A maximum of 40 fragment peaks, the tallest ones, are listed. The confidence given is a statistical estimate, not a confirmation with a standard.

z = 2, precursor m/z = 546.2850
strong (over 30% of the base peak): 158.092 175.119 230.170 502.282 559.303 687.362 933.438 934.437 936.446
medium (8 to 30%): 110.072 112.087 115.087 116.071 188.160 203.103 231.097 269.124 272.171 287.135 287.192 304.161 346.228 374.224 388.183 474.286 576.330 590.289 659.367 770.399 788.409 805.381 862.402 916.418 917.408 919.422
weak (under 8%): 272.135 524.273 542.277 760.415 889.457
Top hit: [+229.1629]-GSQGQTER (firm, 99%)
Mods: a TMT 6/10/11-plex tag on the N-terminus
Precursor error: -1.4 ppm
Matched intensity: 60%
Backbone bonds with an ion: 7 of 7
Protein match: Sialate O-acetylesterase (SIAE, Q9HAT2)
Location: 307-314
Organism: Homo sapiens
Precursor neutral mass: 1090.555 Da
Order not fixed by the main ion series: none
Annotation:
mz,ion
112.087,R-NH3 immonium
158.092,y1-NH3
175.119,y1
203.103,internal TE-CO
230.170,tag ion
231.097,internal TE
287.135,y2-NH3
287.192,b1
304.161,y2
346.228,a2
374.224,b2
388.183,y3-NH3
474.286,a3
502.282,b3
542.277,b4-NH3
559.303,b4
590.289,y5
659.367,a5
687.362,b5
760.415,a6
770.399,b6-H2O
788.409,b6
805.381,y7

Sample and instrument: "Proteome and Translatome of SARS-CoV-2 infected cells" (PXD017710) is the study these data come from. The sample comes from Homo sapiens. Protein cleavage by trypsin. The peptide ions were fragmented by HCD; the mass spectrometer was Q Exactive HF.